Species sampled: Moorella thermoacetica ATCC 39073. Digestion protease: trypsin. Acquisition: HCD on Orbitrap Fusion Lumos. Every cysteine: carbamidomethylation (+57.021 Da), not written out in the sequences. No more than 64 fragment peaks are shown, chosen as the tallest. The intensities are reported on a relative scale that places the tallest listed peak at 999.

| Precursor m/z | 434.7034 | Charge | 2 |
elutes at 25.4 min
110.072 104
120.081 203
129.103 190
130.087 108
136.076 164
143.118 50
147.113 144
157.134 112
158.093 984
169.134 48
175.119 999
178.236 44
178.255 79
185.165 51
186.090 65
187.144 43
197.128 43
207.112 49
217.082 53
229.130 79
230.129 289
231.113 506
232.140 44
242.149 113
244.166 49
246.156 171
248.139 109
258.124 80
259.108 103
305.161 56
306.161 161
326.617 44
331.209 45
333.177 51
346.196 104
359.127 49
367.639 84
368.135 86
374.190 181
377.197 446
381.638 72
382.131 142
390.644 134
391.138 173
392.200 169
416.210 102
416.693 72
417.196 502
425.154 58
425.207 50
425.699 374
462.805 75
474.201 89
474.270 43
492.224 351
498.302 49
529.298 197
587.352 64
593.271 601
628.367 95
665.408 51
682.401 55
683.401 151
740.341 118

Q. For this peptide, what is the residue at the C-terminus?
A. R, arginine.

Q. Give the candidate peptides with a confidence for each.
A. QFTDMAR, probability 99%

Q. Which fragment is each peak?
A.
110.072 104 n/a
120.081 203 imm. F
129.103 190 n/a
130.087 108 n/a
136.076 164 n/a
143.118 50 n/a
147.113 144 n/a
157.134 112 n/a
158.093 984 y1-NH3
169.134 48 n/a
175.119 999 y1
178.236 44 n/a
178.255 79 n/a
185.165 51 n/a
186.090 65 n/a
187.144 43 n/a
197.128 43 n/a
207.112 49 n/a
217.082 53 int TD
229.130 79 y2-NH3
230.129 289 n/a
231.113 506 n/a
232.140 44 n/a
242.149 113 n/a
244.166 49 n/a
246.156 171 y2
248.139 109 a2
258.124 80 b2-H2O
259.108 103 b2-NH3
305.161 56 n/a
306.161 161 n/a
326.617 44 n/a
331.209 45 n/a
333.177 51 n/a
346.196 104 n/a
359.127 49 n/a
367.639 84 n/a
368.135 86 n/a
374.190 181 n/a
377.197 446 y3
381.638 72 n/a
382.131 142 n/a
390.644 134 n/a
391.138 173 n/a
392.200 169 n/a
416.210 102 n/a
416.693 72 n/a
417.196 502 n/a
425.154 58 n/a
425.207 50 n/a
425.699 374 precursor-H2O^2
462.805 75 n/a
474.201 89 b4-H2O
474.270 43 n/a
492.224 351 y4
498.302 49 n/a
529.298 197 n/a
587.352 64 n/a
593.271 601 y5
628.367 95 n/a
665.408 51 n/a
682.401 55 n/a
683.401 151 n/a
740.341 118 y6

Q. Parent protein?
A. Methyl-accepting chemotaxis sensory transducer (Moth_2029, Q2RGW4), residues 405 to 411 (shared; other genes: 2).

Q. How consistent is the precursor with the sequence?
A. A theoretical m/z of 434.7027 puts the error at +1.6 ppm.